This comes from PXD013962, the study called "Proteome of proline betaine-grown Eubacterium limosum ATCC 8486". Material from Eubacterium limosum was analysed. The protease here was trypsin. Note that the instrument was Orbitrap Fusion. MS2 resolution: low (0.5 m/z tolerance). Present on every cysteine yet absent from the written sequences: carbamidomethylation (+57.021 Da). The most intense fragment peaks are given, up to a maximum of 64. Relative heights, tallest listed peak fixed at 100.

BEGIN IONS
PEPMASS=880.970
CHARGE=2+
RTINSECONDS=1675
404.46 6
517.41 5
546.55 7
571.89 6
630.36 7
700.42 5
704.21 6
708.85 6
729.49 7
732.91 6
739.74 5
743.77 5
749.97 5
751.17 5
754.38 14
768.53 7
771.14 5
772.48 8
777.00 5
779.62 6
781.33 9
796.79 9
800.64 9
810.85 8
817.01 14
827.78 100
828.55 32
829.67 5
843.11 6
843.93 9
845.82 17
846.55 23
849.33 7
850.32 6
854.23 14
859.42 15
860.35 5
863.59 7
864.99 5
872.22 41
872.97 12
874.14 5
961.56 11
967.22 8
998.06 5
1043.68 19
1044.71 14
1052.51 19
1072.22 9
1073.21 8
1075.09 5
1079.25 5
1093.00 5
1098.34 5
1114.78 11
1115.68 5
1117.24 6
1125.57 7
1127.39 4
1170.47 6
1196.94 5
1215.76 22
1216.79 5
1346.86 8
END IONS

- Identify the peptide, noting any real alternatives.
  KGGTAMTAGADAVLIATGR
Est. probability: 99%
Next best: n/a

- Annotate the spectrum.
    404.46 y4
  517.41 y5
  630.36 b7-17
  700.42 b8-18
  729.49 y7
  800.64 y8
  817.01 y18^2
  846.55 b10
  872.22 precursor-18^2
  961.56 b11
  1043.68 y11
  1044.71 y11 13C
  1114.78 y12
  1115.68 y12 13C
  1215.76 y13
  1346.86 y14

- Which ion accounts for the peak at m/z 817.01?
  It is y18^2 at m/z 817.01: the last 18 residues (GGTAMTAGADAVLIATGR), charge 2+.